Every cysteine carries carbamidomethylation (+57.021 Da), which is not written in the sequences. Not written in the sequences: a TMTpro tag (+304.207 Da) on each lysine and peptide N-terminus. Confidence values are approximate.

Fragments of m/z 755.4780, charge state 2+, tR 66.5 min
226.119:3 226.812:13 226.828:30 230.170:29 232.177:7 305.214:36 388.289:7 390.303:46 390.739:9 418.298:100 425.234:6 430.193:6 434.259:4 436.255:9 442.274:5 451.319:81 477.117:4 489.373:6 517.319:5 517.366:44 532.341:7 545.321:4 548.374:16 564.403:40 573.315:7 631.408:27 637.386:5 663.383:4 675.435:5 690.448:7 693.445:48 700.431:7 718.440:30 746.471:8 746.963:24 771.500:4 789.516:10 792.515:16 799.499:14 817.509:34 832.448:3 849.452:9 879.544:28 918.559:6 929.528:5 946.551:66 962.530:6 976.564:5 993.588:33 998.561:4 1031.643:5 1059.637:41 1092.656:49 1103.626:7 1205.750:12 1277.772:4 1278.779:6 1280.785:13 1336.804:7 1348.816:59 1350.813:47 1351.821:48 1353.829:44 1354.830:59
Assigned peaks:
451.32 → y1
564.40 → y2
693.45 → y3
792.52 → y4
879.54 → y5
993.59 → y6
1092.66 → y7
418.30 → b1
517.37 → b2
631.41 → b3
718.44 → b4
817.51 → b5
946.55 → b6
1059.64 → b7
675.44 → y3-H2O
976.56 → y6-NH3
700.43 → b4-H2O
799.50 → b5-H2O
929.53 → b6-NH3
390.30 → a1
489.37 → a2
690.45 → a4
789.52 → a5
918.56 → a6
1031.64 → a7
746.47 → parent-H2O++
746.96 → parent-NH3++
430.19 → int NSVE
305.21 → cleaved tag
Possible identities:
1. IVNSVEIK [very strong]
PTMs: only the fixed ones; Chemical formula: C56[13C]14H122N12[15N]4O19; Monoisotopic mass: 1508.9423 Da; Explained intensity: 62%; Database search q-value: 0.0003; Protein match: Putative phosphodiesterase/alkaline phosphatase D (phoD, Q6MK96); Location: 346-353; Measured neutral mass: 1508.941 Da; Residues whose order the peaks leave open: none

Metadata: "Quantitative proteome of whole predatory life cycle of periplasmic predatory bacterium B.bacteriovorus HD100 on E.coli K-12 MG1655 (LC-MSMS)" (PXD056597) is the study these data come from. The sample was taken from Bdellovibrio bacteriovorus HD100. The sample: strain: HD100 and K-12 MG1655; material: cell pellet; genotype: wild type; medium: Ca/HEPES buffer. The protease here was trypsin. Data were collected on Orbitrap Fusion Lumos.